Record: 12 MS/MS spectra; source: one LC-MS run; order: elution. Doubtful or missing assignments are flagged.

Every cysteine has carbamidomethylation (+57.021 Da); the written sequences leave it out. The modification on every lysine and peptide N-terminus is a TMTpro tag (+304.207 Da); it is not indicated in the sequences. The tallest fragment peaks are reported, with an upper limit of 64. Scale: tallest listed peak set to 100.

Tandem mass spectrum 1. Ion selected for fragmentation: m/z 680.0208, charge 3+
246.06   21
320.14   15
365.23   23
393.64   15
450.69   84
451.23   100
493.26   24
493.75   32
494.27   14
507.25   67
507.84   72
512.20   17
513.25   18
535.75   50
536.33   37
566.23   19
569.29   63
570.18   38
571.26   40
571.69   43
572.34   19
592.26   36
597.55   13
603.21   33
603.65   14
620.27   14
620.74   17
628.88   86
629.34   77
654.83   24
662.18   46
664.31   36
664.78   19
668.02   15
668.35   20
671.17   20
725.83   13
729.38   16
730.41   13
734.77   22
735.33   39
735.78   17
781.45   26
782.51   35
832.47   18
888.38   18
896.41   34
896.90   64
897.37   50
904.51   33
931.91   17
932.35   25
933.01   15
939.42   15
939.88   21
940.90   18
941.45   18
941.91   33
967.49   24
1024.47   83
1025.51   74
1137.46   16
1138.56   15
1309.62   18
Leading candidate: ESAHGNLGADVLGHEAR picked at isotope +1 - 95%
Formula: C79[13C]7H138N26[15N]2O29
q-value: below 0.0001
Fragment matches: 246.06 = y2+, 365.23 = b4++, 393.64 = b5++, 450.69 = b6++, 493.26 = a2+, 507.25 = b7++, 512.20 = y4+, 513.25 = y10++, 535.75 = b8++, 569.29 = y5+, 571.69 = b9++, 592.26 = b3+, 620.27 = b10-NH3++ or b10-H2O++, 628.88 = b10++, 654.83 = y13++, 725.83 = b12-H2O++, 729.38 = b4+, 735.33 = b12++, 781.45 = y7+, 896.90 = b15++, 932.35 = b16++, 967.49 = y9+, 1024.47 = y10+, 1137.46 = y11+

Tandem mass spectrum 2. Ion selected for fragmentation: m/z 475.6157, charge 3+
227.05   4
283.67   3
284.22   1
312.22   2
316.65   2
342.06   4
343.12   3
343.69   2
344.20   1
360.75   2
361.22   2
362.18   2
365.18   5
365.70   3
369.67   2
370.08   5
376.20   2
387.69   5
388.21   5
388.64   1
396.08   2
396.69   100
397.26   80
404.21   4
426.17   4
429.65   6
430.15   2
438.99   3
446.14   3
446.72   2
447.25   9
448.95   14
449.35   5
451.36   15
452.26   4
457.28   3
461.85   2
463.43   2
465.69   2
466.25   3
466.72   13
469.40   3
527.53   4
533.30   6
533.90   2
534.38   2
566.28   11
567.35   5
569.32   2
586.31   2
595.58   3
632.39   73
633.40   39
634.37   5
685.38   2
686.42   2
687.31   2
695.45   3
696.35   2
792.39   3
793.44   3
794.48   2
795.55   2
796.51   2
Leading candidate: VEVPEDK picked at isotope +1 - 99%
Formula: C51[13C]14H108N10[15N]4O20
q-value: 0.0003
Fragment matches: 396.69 = y4++, 404.21 = b1+, 451.36 = y1+, 452.26 = y1+ M+1, 533.30 = b2+, 566.28 = y2+, 567.35 = y2+ M+1, 632.39 = b3+, 633.40 = b3+ M+1, 695.45 = y3+, 792.39 = y4+

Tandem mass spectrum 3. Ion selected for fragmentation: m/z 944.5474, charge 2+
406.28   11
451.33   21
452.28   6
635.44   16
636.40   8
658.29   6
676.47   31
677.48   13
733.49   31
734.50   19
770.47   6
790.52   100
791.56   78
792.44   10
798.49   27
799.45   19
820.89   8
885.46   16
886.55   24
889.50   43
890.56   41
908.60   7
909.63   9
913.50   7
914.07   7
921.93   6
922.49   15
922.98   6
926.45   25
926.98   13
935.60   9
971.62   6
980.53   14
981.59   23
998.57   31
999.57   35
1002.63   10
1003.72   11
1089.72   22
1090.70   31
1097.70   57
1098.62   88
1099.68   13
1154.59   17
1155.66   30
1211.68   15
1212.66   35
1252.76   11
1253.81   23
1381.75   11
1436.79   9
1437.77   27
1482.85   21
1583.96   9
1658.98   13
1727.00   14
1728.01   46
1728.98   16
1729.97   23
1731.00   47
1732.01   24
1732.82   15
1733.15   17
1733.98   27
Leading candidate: TTQYSIVGGPQK picked at isotope +1 - 99%
Formula: C72[13C]14H141N17[15N]4O25
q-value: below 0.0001
Fragment matches: 406.28 = b1+, 451.33 = y1+, 452.28 = y1+ M+1, 635.44 = b3+, 636.40 = b3+ M+1, 676.47 = y3+, 677.48 = y3+ M+1, 733.49 = y4+, 734.50 = y4+ M+1, 770.47 = a4+, 790.52 = y5+, 798.49 = b4+, 885.46 = b5+, 889.50 = y6+, 980.53 = b6-H2O+, 981.59 = b6-NH3+, 998.57 = b6+, 1002.63 = y7+, 1089.72 = y8+, 1097.70 = b7+, 1154.59 = b8+, 1211.68 = b9+, 1252.76 = y9+, 1436.79 = b11+

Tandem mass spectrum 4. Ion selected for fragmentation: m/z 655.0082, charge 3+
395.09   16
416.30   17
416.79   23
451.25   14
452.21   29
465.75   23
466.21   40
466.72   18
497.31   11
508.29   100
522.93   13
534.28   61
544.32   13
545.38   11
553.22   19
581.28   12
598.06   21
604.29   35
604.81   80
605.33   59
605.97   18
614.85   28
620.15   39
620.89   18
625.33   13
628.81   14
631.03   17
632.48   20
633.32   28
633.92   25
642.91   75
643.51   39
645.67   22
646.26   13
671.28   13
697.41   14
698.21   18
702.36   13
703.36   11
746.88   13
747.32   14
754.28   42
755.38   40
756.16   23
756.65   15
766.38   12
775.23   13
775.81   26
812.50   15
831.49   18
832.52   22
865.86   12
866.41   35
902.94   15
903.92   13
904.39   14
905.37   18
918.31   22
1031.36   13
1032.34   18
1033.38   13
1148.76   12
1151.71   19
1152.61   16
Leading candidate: GIGVAEVNYGGSTGYGR picked at isotope +2 - 90%
Formula: C79[13C]7H134N22[15N]2O28
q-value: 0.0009
Fragment matches: 395.09 = y3+, 452.21 = y4+, 522.93 = b8++, 553.22 = y5+, 604.81 = b9++, 697.41 = y7+, 702.36 = b5+, 754.28 = y8+, 831.49 = b6+, 1031.36 = y10+

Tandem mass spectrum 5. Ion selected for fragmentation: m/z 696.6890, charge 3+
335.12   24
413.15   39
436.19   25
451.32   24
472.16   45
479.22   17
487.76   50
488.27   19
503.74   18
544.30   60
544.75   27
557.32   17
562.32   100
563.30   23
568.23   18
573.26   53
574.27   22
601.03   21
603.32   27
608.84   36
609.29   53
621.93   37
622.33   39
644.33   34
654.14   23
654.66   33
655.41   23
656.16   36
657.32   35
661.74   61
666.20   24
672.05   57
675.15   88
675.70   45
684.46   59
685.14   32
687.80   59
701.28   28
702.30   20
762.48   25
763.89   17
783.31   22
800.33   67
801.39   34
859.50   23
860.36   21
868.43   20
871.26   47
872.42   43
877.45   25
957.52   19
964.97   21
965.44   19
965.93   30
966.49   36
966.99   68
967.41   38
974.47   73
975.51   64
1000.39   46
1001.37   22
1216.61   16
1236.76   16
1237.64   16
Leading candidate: ADAPSLDLEAVQTHCR picked at isotope +1 - 99%
Formula: C81[13C]7H144N24[15N]2O30S
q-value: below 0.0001
Fragment matches: 335.12 = y2+, 436.19 = y7++, 472.16 = y3+, 544.75 = b8++, 557.32 = y9++, 562.32 = b3+, 563.30 = b3+ M+1, 573.26 = y4+, 574.27 = y4+ M+1, 609.29 = b9++, 644.33 = b10++, 701.28 = y5+, 783.31 = y6-NH3+, 800.33 = y6+, 801.39 = y6+ M+1, 859.50 = b6+, 868.43 = b14-NH3++ or b14-H2O++, 871.26 = y7+, 877.45 = b14++, 974.47 = b7+, 1000.39 = y8+, 1001.37 = y8+ M+1, 1216.61 = b9+

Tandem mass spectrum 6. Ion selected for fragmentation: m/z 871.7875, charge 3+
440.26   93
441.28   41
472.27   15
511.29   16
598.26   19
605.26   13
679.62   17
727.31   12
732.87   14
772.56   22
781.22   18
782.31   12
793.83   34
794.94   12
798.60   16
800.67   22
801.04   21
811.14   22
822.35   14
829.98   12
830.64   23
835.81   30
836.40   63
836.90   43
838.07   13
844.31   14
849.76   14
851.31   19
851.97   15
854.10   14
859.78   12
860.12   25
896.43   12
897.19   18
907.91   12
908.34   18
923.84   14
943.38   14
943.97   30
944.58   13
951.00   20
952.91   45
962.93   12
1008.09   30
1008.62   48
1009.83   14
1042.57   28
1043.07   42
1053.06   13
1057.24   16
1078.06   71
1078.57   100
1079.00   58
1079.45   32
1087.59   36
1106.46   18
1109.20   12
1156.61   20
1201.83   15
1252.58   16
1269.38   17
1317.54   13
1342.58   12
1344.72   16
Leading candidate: LVQALGGEEAANEDIAESAPPAR picked at isotope +1 - 80%
Fragment matches: 440.26 = y4+, 511.29 = y5+, 598.26 = y6+, 727.31 = y7+, 793.83 = b13++, 798.60 = y8+, 835.81 = y16++, 851.31 = b14++, 908.34 = b15++, 943.38 = b16++ or b7+, 1008.09 = b17++, 1078.06 = b19-H2O++, 1201.83 = b9+

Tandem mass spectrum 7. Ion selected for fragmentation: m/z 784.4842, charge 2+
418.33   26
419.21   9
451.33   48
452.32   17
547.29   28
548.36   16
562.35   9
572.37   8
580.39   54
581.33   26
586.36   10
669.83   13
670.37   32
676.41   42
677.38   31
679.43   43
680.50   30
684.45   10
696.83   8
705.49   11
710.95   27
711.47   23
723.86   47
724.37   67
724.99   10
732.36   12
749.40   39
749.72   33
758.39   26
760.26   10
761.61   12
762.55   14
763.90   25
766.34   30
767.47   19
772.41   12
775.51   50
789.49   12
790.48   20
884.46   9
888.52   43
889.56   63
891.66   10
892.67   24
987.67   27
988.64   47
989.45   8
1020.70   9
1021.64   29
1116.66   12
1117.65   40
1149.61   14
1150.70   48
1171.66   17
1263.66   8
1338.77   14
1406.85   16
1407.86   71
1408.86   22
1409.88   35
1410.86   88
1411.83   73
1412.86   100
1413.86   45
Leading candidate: LEEIVVEK picked at isotope +1 - 99%
Formula: C59[13C]14H125N11[15N]4O21
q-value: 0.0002
Fragment matches: 418.33 = b1+, 419.21 = b1+ M+1, 451.33 = y1+, 452.32 = y1+ M+1, 547.29 = b2+, 562.35 = y2-H2O+, 580.39 = y2+, 581.33 = y2+ M+1, 676.41 = b3+, 679.43 = y3+, 789.49 = b4+, 888.52 = b5+, 891.66 = y5+, 987.67 = b6+, 1020.70 = y6+, 1116.66 = b7+, 1149.61 = y7+

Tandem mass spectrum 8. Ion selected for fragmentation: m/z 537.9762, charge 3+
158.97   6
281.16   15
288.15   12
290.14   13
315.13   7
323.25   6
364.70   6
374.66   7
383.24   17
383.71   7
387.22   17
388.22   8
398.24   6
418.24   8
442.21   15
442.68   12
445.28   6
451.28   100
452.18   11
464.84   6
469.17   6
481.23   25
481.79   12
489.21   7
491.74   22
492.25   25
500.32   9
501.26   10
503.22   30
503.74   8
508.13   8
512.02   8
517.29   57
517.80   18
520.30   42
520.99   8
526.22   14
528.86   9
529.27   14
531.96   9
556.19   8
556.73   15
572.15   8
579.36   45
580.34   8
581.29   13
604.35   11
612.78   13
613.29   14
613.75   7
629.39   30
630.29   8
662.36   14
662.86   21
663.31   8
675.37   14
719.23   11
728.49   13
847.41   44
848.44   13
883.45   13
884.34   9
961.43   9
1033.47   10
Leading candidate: FTDSGAVELVIR picked at isotope +1 - 85%; LWAGDWQK - 10%
The evidence is split between these peptides.
Formula: C66[13C]7H120N16[15N]2O22
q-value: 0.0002
Fragment matches under the best match: 288.15 = y2+, 315.13 = y5++, 364.70 = y6++, 387.22 = y3+, 442.21 = b6++, 492.25 = b7++, 500.32 = y4+, 531.96 = precursor-H2O+++, 556.73 = b8++, 613.29 = b9++, 629.39 = y5+, 630.29 = y5+ M+1, 662.36 = b10++, 719.23 = b11++, 728.49 = y6+, 883.45 = b6+, 884.34 = b6+ M+1

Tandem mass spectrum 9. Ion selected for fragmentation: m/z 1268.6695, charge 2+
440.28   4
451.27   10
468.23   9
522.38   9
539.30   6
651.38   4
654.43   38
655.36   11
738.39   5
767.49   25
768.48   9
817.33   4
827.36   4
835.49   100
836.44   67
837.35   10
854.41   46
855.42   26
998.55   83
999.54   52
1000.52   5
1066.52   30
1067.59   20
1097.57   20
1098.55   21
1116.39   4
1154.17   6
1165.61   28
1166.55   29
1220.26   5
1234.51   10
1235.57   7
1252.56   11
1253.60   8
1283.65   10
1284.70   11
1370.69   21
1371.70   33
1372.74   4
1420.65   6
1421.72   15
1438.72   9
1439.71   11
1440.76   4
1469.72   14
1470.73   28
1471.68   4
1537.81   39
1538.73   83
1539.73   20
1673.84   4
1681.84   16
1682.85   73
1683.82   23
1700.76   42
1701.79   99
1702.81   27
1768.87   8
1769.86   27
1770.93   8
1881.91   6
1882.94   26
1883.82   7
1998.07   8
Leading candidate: YADLSPDVSWVYPSEAK picked at isotope +1 - 99%
Formula: C105[13C]14H177N21[15N]4O35
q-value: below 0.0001
Fragment matches: 440.28 = a1+, 451.27 = y1+, 468.23 = b1+, 522.38 = y2+, 539.30 = b2+, 651.38 = y3+, 654.43 = b3+, 655.36 = b3+ M+1, 738.39 = y4+, 767.49 = b4+, 768.48 = b4+ M+1, 817.33 = y5-H2O+, 835.49 = y5+, 836.44 = y5+ M+1, 854.41 = b5+, 855.42 = b5+ M+1, 998.55 = y6+, 999.54 = y6+ M+1, 1066.52 = b7+, 1067.59 = b7+ M+1, 1097.57 = y7+, 1165.61 = b8+, 1252.56 = b9+, 1253.60 = b9+ M+1, 1283.65 = y8+, 1370.69 = y9+, 1420.65 = b10-H2O+, 1421.72 = b10-NH3+, 1438.72 = b10+, 1469.72 = y10+, 1537.81 = b11+, 1681.84 = y12+, 1682.85 = b12-H2O+, 1683.82 = b12-H2O+ M+1, 1700.76 = b12+, 1768.87 = y13+, 1881.91 = y14+

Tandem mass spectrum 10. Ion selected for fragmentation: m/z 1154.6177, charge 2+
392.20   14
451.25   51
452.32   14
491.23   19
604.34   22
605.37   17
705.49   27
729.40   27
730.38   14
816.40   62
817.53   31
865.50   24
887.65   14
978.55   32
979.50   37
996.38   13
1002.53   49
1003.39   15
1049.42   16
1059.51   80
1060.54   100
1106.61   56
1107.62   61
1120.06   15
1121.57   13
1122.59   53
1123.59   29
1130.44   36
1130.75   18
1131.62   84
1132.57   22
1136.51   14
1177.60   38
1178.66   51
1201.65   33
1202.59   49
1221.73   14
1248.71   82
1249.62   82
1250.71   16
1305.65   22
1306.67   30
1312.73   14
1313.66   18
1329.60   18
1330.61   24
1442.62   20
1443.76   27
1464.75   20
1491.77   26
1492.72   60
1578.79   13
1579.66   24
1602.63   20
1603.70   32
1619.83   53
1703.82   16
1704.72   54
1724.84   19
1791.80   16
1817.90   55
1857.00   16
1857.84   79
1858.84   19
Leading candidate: SVLTCLQAAGWSYDK picked at isotope +1 - 98%
Formula: C91[13C]14H165N21[15N]4O30S
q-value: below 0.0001
Fragment matches: 392.20 = b1+, 451.25 = y1+, 452.32 = y1+ M+1, 491.23 = b2+, 604.34 = b3+, 705.49 = b4+, 729.40 = y3+, 730.38 = y3+ M+1, 816.40 = y4+, 817.53 = y4+ M+1, 865.50 = b5+, 978.55 = b6+, 1002.53 = y5+, 1003.39 = y5+ M+1, 1059.51 = y6+, 1106.61 = b7+, 1130.44 = y7+, 1177.60 = b8+, 1201.65 = y8+, 1248.71 = b9+, 1305.65 = b10+, 1329.60 = y9+, 1442.62 = y10+, 1491.77 = b11+, 1578.79 = b12+, 1602.63 = y11+, 1703.82 = y12+, 1724.84 = b13-NH3+, 1857.00 = b14+

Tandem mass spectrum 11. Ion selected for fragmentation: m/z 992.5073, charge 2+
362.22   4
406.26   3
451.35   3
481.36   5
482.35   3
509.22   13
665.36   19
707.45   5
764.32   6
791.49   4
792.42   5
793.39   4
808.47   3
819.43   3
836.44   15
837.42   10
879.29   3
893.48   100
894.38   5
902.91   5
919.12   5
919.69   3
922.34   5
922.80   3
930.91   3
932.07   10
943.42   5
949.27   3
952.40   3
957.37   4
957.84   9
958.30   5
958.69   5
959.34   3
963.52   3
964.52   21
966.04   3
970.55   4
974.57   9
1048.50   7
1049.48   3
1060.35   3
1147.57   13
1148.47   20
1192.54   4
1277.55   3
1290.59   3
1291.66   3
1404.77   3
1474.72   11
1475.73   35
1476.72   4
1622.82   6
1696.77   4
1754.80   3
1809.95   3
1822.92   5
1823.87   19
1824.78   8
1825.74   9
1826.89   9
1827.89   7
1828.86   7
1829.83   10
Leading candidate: GFPTEPEEVFEELR picked at isotope +1 - 75%
Fragment matches: 362.22 = b1+, 481.36 = a2+, 509.22 = b2+, 707.45 = b4+, 792.42 = y6+, 808.47 = a5+, 836.44 = b5+, 837.42 = b5+ M+1, 1147.57 = y9+, 1290.59 = b9+, 1474.72 = y12+

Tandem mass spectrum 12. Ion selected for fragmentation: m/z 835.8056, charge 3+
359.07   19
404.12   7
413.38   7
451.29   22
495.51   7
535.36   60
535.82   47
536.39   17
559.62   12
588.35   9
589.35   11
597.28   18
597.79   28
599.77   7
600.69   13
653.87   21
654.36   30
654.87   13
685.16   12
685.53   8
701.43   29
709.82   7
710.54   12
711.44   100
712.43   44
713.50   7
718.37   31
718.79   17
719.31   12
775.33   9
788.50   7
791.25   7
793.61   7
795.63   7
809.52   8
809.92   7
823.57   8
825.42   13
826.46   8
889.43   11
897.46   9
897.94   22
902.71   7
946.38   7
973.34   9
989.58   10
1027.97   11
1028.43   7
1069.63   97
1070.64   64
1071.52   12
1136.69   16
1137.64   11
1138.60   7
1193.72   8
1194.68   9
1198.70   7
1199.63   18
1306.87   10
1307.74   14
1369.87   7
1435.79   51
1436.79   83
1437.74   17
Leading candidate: VALLSNSFGLEPFN[+0.9840]PYK - 45%; VALLSNSFGLEPFNPYK picked at isotope +1 - 45%
Deamidation and a 13C precursor both add about 1 Da.
Fragment matches under the best match: 451.29 = y1+, 535.82 = y6++, 588.35 = b3+ or b9-H2O++, 597.79 = b9++, 654.36 = b10++, 685.53 = y9++, 701.43 = b4+, 711.44 = y3+, 712.43 = y3+ M+1, 718.37 = b11++, 788.50 = b5+, 793.61 = y11-H2O++, 809.52 = y4-NH3+, 897.94 = b14++, 902.71 = b6+, 946.38 = b15++, 989.58 = b7+, 1027.97 = b16++, 1136.69 = b8+, 1137.64 = b8+ M+1, 1193.72 = b9+, 1199.63 = y7+, 1306.87 = b10+, 1369.87 = y9+, 1435.79 = b11+

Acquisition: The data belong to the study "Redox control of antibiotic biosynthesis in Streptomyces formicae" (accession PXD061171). Taxonomy: Streptomyces formicae. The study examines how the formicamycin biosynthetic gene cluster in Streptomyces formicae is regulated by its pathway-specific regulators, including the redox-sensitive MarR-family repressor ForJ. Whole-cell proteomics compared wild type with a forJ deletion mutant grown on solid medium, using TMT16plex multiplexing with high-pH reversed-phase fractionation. Recorded for this sample: material: whole-cell biomass; medium: SFM agar; time: 5 days growth. Enzyme: trypsin. Precursors were fragmented using CID; instrument: Orbitrap Eclipse. Low-resolution MS/MS; allow 0.5 m/z on fragment masses.